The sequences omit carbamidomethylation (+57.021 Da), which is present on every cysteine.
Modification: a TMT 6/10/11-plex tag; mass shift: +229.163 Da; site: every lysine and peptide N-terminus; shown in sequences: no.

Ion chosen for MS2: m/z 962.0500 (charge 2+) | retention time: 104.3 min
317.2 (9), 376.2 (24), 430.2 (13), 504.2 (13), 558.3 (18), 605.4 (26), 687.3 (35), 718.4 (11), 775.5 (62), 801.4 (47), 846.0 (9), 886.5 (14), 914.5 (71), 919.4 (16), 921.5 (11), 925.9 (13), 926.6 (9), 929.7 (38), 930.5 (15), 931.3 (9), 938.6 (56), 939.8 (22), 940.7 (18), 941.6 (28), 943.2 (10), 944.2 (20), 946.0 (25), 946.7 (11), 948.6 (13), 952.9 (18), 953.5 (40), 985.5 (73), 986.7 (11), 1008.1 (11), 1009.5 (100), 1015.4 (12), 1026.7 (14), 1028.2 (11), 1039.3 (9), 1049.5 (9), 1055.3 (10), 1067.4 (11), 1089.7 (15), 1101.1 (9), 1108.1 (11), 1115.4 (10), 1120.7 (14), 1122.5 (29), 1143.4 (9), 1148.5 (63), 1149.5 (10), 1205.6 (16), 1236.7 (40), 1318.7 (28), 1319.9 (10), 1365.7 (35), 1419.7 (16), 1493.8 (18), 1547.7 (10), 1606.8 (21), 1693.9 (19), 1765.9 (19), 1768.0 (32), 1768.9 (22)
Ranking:
- SLQENIAYGLTQK (confidence 99%)
Modifications: only the fixed ones; Monoisotopic mass: 1922.0879 Da; Error: -1.3 ppm; Matched intensity: 59%; From protein: Antigen peptide transporter 1 (TAP1, Q03518); Protein positions: 594-606; Species: Homo sapiens; Measured neutral mass: 1922.085 Da
Peak assignments:
317.2 9 b1
376.2 24 y1
430.2 13 b2
504.2 13 y2
558.3 18 b3
605.4 26 y3
687.3 35 b4
718.4 11 y4
775.5 62 y5
801.4 47 b5
846.0 9 unassigned
886.5 14 a6
914.5 71 b6
919.4 16 unassigned
921.5 11 unassigned
925.9 13 unassigned
926.6 9 unassigned
929.7 38 unassigned
930.5 15 unassigned
931.3 9 unassigned
938.6 56 y6
939.8 22 unassigned
940.7 18 unassigned
941.6 28 unassigned
943.2 10 unassigned
944.2 20 unassigned
946.0 25 unassigned
946.7 11 unassigned
948.6 13 unassigned
952.9 18 precursor-H2O(2+)
953.5 40 unassigned
985.5 73 b7
986.7 11 b7 isotope
1008.1 11 unassigned
1009.5 100 y7
1015.4 12 unassigned
1026.7 14 unassigned
1028.2 11 unassigned
1039.3 9 unassigned
1049.5 9 unassigned
1055.3 10 unassigned
1067.4 11 unassigned
1089.7 15 unassigned
1101.1 9 unassigned
1108.1 11 unassigned
1115.4 10 unassigned
1120.7 14 unassigned
1122.5 29 unassigned
1143.4 9 unassigned
1148.5 63 b8
1149.5 10 b8 isotope
1205.6 16 b9
1236.7 40 y9
1318.7 28 b10
1319.9 10 unassigned
1365.7 35 y10
1419.7 16 b11
1493.8 18 y11
1547.7 10 b12
1606.8 21 y12
1693.9 19 unassigned
1765.9 19 unassigned
1768.0 32 unassigned
1768.9 22 unassigned

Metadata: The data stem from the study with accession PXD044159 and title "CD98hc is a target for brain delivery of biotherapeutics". Organism(s): Homo sapiens. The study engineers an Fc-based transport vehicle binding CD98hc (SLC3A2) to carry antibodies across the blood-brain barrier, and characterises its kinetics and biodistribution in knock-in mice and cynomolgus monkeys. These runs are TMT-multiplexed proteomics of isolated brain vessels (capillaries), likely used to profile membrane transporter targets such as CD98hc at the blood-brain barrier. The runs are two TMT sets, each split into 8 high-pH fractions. For digestion, trypsin was used. The fragmentation method was CID, and the measurements were made on Orbitrap Fusion. Expect fragment mass errors of up to 0.5 m/z.